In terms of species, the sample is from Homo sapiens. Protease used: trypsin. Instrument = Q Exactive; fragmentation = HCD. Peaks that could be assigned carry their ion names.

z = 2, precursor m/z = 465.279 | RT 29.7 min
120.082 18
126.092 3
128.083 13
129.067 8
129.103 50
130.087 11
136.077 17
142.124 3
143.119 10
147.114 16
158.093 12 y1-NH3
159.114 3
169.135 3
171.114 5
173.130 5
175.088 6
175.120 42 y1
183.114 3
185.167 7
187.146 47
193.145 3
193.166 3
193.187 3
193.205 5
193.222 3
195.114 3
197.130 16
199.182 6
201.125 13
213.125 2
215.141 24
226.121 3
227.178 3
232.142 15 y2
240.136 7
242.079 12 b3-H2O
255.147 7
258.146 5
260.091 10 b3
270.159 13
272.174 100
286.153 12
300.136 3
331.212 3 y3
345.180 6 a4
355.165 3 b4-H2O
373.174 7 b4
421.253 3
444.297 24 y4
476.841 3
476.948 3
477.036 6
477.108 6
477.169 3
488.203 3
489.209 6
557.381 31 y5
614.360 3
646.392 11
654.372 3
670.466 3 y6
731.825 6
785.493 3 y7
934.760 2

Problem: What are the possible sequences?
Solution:
1. GSDIIIVGR - 99%

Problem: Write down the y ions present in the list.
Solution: y1, y2, y3, y4, y5, y6 and y7.